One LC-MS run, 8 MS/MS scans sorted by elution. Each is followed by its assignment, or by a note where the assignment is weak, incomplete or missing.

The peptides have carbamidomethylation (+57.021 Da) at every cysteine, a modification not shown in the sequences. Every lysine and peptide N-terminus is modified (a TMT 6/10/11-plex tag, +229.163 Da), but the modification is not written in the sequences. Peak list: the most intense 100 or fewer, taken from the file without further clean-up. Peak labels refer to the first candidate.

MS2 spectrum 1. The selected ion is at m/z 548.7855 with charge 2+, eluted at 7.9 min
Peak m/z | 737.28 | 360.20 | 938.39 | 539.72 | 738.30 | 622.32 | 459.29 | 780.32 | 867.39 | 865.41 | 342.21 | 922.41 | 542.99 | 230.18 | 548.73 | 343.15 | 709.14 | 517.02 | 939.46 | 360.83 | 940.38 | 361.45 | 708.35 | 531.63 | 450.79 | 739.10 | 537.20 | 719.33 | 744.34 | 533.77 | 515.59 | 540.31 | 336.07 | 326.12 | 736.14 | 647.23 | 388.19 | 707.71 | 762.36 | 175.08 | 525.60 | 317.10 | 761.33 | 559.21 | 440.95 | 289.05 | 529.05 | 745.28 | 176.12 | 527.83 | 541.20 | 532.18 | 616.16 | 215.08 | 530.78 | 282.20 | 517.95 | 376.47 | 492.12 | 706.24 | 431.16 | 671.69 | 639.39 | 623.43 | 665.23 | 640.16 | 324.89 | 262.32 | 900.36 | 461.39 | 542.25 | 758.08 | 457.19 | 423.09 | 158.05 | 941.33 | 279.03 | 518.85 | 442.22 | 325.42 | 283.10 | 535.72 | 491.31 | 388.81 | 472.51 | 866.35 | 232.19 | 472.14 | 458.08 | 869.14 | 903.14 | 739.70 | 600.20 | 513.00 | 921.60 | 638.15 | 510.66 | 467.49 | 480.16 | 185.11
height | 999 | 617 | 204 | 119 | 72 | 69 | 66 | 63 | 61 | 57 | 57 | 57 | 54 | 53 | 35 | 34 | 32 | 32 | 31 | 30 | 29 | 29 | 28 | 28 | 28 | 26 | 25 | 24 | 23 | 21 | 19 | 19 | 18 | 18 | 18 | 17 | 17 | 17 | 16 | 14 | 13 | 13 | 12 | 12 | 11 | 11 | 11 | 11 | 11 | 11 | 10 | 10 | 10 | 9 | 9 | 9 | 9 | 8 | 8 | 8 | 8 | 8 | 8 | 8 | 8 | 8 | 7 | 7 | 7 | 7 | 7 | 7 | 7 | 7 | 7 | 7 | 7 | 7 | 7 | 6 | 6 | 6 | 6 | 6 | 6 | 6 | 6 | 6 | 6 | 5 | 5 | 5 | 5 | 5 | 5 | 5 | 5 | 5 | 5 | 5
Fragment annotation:
342.21	y3-H2O
360.20	y3 or a2
459.29	b3
539.72	p-H2O^2
622.32	b4
623.43	b4 isotope
719.33	b5-H2O
737.28	b5
738.30	b5 isotope
780.32	y7
865.41	b6
866.35	b6 isotope
922.41	b7
Plausible peptides:
1. SAAYDQGR	0.99
Chemical formula: C43[13C]4H74N13[15N]O16; Theoretical neutral mass: 1095.5512 Da; Protein match: Soluble pyridine nucleotide transhydrogenase (sthA, Q8X727); Protein's organism: Escherichia coli; Peptide ends: one end was not made by the enzyme

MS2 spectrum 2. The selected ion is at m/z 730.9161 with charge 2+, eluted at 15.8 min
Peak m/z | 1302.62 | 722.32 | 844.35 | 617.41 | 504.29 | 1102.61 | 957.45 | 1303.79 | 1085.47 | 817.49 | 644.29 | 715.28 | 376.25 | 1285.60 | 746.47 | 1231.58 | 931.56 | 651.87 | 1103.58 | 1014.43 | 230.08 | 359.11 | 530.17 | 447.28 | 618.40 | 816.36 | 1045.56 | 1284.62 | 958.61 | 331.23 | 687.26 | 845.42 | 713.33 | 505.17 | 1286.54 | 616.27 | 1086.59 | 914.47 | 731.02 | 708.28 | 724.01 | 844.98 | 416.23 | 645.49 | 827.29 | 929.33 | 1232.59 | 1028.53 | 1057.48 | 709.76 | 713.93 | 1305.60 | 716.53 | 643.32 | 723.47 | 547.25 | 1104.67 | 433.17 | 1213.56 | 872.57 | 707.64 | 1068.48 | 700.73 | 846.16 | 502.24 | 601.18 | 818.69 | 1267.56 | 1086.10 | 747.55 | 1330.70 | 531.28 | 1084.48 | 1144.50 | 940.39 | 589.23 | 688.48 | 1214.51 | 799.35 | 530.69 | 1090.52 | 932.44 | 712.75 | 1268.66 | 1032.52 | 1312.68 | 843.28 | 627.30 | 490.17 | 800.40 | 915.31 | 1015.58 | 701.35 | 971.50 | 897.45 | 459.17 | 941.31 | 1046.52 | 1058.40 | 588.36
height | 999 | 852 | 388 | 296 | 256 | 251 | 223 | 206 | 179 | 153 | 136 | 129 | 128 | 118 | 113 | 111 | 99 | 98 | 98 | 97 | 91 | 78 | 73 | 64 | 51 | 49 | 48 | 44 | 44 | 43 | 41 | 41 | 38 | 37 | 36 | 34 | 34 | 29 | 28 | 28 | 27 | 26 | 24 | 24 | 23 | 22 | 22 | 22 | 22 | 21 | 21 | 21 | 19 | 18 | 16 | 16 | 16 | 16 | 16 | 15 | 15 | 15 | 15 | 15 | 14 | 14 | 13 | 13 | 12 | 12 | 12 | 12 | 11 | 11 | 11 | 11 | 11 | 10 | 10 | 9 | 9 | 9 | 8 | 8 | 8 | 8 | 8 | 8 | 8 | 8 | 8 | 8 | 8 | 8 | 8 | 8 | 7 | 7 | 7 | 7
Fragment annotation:
331.23	a1
359.11	b1
376.25	y1
416.23	b2
447.28	y2
504.29	y3
505.17	y3 isotope
530.17	b3
616.27	a4
617.41	y4
618.40	y4 isotope
644.29	b4
645.49	b4 isotope
687.26	a5
715.28	b5
722.32	p-H2O^2
746.47	y5
747.55	y5 isotope
816.36	a6
817.49	y6
818.69	y6 isotope
827.29	b6-NH3
844.35	b6
914.47	y7-NH3
915.31	y7-NH3 isotope
931.56	y7
932.44	y7 isotope
957.45	b7
958.61	b7 isotope
1014.43	b8
1015.58	b8 isotope
1028.53	y8-NH3
1045.56	y8
1046.52	y8 isotope
1057.48	a9
1085.47	b9
1102.61	y9
1103.58	y9 isotope
Plausible peptides:
1. EGNNAELGAK	0.99
Chemical formula: C56[13C]8H107N15[15N]2O21; Theoretical neutral mass: 1459.8037 Da; Protein match: Succinate--CoA ligase [ADP-forming] subunit beta (sucC, P0A838); Protein's organism: Escherichia coli; Peptide ends: one end was not made by the enzyme

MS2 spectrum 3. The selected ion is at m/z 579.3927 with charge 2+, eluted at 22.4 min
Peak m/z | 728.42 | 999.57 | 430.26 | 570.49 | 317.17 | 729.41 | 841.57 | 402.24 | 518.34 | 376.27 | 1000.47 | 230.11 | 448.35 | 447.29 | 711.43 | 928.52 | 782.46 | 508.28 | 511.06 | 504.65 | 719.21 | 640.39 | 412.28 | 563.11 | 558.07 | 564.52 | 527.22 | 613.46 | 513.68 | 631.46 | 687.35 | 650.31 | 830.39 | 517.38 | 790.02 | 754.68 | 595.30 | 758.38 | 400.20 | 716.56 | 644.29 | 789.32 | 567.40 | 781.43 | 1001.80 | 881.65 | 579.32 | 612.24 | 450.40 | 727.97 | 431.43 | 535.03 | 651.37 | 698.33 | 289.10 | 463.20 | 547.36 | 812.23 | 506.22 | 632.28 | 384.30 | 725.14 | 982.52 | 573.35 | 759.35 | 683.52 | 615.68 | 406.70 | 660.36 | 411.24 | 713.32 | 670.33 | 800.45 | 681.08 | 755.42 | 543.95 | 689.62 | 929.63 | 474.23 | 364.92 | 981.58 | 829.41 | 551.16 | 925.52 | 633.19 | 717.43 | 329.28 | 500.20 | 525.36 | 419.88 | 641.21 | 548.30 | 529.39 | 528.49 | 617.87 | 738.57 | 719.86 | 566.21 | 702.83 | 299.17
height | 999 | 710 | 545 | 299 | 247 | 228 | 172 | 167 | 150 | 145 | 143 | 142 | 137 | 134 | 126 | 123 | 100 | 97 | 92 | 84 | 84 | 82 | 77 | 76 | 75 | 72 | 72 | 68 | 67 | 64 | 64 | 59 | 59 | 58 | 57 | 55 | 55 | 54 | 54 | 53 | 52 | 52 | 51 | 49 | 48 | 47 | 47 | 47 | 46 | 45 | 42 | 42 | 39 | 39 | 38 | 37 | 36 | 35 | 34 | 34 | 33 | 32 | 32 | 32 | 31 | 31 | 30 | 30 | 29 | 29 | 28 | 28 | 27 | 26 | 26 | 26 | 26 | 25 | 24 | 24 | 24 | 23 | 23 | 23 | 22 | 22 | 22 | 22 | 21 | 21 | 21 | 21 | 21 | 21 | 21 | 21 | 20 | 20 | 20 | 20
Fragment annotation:
317.17	b1
376.27	y1
402.24	a2
412.28	b2-H2O
430.26	b2
431.43	b2 isotope
447.29	y2
518.34	y3
527.22	b3
570.49	p-H2O^2
631.46	y4
632.28	y4 isotope
640.39	b4
641.21	b4 isotope
711.43	b5
728.42	y5
729.41	y5 isotope
782.46	b6
841.57	y6
Plausible peptides:
1. SLPLAAK	0.99
Chemical formula: C48[13C]8H98N10[15N]2O13; Theoretical neutral mass: 1156.7585 Da; Protein match: Aconitate hydratase A (acnA, P25516); Protein's organism: Escherichia coli; Peptide ends: one end was not made by the enzyme

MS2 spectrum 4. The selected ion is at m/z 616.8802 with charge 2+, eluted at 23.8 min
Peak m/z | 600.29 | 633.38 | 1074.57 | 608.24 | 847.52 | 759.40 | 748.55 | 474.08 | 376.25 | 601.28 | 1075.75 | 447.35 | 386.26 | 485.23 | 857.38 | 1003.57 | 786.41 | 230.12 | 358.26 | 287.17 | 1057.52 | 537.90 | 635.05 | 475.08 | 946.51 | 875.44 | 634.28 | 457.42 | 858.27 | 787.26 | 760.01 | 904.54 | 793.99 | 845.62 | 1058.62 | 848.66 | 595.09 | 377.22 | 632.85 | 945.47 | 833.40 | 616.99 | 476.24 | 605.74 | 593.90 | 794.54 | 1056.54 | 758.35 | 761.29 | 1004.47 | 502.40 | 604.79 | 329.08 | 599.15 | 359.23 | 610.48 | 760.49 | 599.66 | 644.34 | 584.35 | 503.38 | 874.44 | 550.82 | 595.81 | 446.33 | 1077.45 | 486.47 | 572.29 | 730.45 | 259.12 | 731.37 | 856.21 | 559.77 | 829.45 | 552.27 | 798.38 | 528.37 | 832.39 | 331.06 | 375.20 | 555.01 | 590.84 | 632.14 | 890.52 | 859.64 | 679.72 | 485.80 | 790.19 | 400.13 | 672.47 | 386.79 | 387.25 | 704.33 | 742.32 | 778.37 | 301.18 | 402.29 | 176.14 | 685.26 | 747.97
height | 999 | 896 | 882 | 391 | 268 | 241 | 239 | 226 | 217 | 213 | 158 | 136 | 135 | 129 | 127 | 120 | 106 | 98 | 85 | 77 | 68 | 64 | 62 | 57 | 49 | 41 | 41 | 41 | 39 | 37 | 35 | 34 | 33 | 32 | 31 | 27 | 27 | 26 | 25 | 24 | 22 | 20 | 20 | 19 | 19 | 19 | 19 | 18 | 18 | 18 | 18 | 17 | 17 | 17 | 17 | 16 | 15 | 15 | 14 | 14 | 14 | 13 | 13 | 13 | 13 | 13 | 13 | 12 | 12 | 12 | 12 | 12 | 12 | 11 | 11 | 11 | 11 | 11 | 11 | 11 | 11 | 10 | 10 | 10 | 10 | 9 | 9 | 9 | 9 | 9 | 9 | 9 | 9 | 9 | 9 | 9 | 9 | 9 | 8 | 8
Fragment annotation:
287.17	b1
358.26	a2 or y1-H2O
376.25	y1
377.22	y1 isotope
386.26	b2
447.35	y2
457.42	a3
474.08	y6^2
485.23	b3
600.29	b4
601.28	b4 isotope
608.24	p-H2O^2
633.38	y3
634.28	y3 isotope
748.55	y4
786.41	b5
787.26	b5 isotope
847.52	y5
848.66	y5 isotope
857.38	b6
858.27	b6 isotope
946.51	y6
Plausible peptides:
1. GVVDWAK	0.99
Chemical formula: C52[13C]8H95N11[15N]2O14; Theoretical neutral mass: 1231.7331 Da; Protein match: Serine hydroxymethyltransferase (glyA, Q8XA55); Protein's organism: Escherichia coli; Peptide ends: one end was not made by the enzyme

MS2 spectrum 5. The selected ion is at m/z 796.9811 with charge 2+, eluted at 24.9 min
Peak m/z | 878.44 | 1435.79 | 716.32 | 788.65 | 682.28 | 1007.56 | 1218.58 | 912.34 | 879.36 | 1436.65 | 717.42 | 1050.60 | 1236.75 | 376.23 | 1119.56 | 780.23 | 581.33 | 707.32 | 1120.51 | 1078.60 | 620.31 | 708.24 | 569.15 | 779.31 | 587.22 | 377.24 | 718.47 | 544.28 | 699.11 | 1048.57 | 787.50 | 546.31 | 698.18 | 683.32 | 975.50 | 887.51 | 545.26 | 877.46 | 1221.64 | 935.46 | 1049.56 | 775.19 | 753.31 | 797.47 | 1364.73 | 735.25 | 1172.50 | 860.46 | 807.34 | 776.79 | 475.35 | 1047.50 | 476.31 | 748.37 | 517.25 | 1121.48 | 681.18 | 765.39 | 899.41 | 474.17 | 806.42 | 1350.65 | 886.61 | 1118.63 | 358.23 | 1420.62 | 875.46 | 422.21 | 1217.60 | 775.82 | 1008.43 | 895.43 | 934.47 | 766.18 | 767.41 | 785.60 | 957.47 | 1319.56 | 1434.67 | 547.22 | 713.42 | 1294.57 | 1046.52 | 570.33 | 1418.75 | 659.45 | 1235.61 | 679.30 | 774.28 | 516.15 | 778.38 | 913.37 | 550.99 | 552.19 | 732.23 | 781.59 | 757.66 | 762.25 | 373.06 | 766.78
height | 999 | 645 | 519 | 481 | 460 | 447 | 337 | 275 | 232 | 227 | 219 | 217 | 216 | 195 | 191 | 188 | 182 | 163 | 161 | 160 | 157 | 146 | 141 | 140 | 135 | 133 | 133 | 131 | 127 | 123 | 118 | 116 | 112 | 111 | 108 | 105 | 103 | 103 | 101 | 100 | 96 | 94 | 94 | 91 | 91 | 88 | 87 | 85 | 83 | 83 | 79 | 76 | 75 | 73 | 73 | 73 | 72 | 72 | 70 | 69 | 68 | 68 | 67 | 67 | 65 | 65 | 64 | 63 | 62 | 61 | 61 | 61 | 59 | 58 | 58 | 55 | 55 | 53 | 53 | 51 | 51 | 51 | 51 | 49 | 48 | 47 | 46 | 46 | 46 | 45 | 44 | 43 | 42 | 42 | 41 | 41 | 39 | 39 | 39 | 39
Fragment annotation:
376.23	y1
475.35	y2
516.15	a3
544.28	b3
546.31	y3
547.22	y3 isotope
659.45	y4
679.30	a4
707.32	b4
716.32	y5
717.42	y5 isotope
778.38	a5
787.50	y6
806.42	b5
860.46	b6-NH3
877.46	b6
886.61	y7
934.47	b7
1047.50	b8
1118.63	b9
1218.58	y10-NH3
1235.61	y10
Plausible peptides:
1. QGEYVAGLAVK	0.99
Chemical formula: C67[13C]8H123N15[15N]2O20; Theoretical neutral mass: 1591.9339 Da; Peptide ends: one end was not made by the enzyme

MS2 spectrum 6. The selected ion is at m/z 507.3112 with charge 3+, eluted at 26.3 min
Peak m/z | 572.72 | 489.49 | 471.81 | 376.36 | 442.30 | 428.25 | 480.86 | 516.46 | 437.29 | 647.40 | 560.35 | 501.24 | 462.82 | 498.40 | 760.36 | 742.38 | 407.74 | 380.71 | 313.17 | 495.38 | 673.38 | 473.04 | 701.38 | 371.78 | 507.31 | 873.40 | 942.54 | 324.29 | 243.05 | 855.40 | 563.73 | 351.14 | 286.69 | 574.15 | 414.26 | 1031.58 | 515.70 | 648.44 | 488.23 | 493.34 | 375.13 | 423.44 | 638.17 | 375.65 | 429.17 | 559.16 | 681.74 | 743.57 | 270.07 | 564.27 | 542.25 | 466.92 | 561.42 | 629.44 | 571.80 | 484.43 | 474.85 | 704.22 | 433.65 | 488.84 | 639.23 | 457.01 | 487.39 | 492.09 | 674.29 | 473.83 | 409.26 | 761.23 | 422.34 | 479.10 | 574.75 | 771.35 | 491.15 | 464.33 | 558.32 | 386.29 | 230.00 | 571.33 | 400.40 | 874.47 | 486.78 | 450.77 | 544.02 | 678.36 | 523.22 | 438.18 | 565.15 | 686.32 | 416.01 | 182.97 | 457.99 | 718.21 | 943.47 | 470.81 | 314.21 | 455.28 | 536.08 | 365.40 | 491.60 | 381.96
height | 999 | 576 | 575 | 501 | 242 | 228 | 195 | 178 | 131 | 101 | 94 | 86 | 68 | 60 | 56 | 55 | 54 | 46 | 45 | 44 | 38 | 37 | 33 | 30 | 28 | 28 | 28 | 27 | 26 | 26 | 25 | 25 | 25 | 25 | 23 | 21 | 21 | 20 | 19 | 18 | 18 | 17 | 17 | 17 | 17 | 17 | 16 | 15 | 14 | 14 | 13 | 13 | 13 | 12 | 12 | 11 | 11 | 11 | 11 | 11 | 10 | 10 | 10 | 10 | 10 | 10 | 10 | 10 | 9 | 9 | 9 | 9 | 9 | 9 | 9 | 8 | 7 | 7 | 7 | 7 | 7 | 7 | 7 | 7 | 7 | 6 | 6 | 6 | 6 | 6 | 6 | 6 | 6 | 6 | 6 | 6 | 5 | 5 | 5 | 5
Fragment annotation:
324.29	y4^2
376.36	y1
428.25	b7-H2O^2
437.29	b7^2
471.81	b8-H2O^2
480.86	b8^2
489.49	y2
501.24	p-H2O^3
516.46	b9^2
560.35	y3
561.42	y3 isotope
572.72	b10^2
647.40	y4
648.44	y4 isotope
673.38	b5
674.29	b5 isotope
760.36	b6
761.23	b6 isotope
855.40	b7-H2O
873.40	b7
874.47	b7 isotope
942.54	b8-H2O
943.47	b8-H2O isotope
1031.58	b9
Plausible peptides:
1. SVAADSLSAIK	0.99
Chemical formula: C61[13C]8H120N14[15N]2O21; Theoretical neutral mass: 1518.9023 Da; Protein match: Formate acetyltransferase 1 (pflB, P09373); Protein's organism: Escherichia coli; Peptide ends: one end was not made by the enzyme

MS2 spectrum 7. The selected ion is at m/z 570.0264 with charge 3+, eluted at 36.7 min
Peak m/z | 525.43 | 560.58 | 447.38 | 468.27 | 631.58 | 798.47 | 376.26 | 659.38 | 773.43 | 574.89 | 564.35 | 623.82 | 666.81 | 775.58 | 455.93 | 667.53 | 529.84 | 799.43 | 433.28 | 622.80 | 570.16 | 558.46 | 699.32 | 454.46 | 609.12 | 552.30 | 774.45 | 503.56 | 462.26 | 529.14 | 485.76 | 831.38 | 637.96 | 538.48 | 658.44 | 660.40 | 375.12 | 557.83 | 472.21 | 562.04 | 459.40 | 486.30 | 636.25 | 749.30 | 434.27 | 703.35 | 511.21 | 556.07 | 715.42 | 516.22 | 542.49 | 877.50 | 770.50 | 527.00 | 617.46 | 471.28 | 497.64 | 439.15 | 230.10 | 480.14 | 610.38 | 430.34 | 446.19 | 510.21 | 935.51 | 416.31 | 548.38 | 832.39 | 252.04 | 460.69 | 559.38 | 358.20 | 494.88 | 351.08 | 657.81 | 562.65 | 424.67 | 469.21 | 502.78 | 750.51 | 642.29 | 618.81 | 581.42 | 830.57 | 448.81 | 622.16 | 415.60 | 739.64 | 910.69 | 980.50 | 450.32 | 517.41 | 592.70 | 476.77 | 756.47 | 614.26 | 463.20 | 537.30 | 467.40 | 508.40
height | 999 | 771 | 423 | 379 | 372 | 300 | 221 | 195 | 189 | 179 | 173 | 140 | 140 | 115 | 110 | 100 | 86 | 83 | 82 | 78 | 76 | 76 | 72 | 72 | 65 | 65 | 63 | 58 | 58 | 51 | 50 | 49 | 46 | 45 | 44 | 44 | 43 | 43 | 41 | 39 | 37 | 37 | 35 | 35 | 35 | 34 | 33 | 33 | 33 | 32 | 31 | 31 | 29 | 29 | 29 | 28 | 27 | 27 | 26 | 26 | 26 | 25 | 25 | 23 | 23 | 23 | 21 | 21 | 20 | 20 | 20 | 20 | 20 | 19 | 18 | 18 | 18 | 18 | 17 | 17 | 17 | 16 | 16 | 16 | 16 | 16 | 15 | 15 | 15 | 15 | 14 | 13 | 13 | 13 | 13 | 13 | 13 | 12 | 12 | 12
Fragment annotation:
376.26	y1
447.38	y2
455.93	y6^2
468.27	b7^2
472.21	b2
525.43	b8^2
560.58	y3
564.35	p-H2O^3
574.89	b9^2
631.58	b10^2
659.38	y4
660.40	y4 isotope
666.81	b11^2
699.32	b5
773.43	y5
774.45	y5 isotope
798.47	b6
799.43	b6 isotope
935.51	b7
Plausible peptides:
1. LEVAGVHNVLAK	0.99
Chemical formula: C72[13C]8H136N18[15N]2O20; Theoretical neutral mass: 1707.0449 Da; Protein match: Small ribosomal subunit protein uS5 (rpsE, P0A7W3); Protein's organism: Escherichia coli; Peptide ends: one end was not made by the enzyme

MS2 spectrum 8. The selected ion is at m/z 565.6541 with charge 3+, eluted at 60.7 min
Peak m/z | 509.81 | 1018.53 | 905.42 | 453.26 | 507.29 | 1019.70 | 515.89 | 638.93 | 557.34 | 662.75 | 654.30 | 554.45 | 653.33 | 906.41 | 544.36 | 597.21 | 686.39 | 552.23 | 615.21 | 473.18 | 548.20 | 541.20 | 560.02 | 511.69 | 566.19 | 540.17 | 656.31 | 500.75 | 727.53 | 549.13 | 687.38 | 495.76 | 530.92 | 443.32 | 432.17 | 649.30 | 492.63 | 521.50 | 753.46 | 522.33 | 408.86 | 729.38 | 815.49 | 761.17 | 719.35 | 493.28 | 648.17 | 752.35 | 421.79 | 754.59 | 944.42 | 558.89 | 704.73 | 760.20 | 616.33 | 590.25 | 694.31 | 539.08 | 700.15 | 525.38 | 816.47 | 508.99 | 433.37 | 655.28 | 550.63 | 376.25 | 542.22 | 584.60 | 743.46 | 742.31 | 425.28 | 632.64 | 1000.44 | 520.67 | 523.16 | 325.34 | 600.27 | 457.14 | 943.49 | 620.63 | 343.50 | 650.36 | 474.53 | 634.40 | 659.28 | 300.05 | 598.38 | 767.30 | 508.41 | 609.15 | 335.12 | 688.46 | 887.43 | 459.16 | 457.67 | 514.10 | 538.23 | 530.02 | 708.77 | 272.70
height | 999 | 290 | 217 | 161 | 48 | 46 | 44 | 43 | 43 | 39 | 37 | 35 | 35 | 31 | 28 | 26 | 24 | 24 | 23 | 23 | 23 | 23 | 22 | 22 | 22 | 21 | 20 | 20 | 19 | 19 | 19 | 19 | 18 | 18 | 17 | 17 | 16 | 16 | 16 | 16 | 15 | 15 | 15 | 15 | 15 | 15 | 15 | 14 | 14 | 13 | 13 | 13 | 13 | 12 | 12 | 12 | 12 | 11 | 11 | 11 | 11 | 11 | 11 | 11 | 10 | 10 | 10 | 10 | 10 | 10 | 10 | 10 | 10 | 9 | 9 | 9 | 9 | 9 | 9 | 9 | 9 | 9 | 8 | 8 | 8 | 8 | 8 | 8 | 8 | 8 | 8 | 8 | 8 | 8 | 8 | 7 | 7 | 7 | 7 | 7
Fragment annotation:
540.17	y4
615.21	b4
616.33	b4 isotope
653.33	y5
686.39	b5
Plausible peptides:
1. LGNTAEQVIDHLR	0.80
2. anything else	0.20

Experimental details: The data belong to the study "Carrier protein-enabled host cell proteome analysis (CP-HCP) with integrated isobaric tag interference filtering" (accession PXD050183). The sample was sourced from Escherichia coli. Sample details: strain: DH5-alpha; material: cell lysate digest; medium: LB broth. The proteins underwent trypsin digestion. Spectra were recorded on Orbitrap Fusion using CID fragmentation. Low-resolution MS/MS; allow 0.5 m/z on fragment masses.